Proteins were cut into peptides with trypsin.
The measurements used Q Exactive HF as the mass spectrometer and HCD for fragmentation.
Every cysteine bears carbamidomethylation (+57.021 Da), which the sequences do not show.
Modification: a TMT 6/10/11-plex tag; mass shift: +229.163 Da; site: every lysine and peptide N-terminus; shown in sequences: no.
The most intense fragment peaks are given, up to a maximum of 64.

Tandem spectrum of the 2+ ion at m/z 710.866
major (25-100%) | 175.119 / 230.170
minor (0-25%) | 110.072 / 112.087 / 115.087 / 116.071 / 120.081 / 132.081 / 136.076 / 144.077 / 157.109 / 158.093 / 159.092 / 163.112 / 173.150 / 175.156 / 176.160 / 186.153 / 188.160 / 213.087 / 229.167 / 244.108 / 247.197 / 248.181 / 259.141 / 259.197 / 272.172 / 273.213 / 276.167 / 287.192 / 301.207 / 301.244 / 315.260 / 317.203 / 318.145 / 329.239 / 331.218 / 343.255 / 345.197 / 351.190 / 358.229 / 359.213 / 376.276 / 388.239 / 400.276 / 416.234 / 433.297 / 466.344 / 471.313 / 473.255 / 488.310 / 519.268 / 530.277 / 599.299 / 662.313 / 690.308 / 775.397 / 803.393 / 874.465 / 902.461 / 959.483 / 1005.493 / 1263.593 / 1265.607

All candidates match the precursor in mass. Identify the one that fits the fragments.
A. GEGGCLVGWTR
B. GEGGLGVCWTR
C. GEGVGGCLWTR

Candidate A: GEGGCLVGWTR. A count of matched b and y ions gives 12 for A, 8 for B and 7 for C.

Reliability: confident, 99%
Peak annotations: Imm-R-NH3 (112.087), y1-H2O (157.109), y1-NH3 (158.093), Imm-W (159.092), y1 (175.119), cleaved tag (230.170), y2-NH3 (259.141), a1 (259.197), y2 (276.167), b1 (287.192), a2 (388.239), b2 (416.234), b3 (473.255), y4 (519.268), b4 (530.277), a5 (662.313), b5 (690.308), a6 (775.397), b6 (803.393), a7 (874.465), b7 (902.461), b8 (959.483), y9 (1005.493)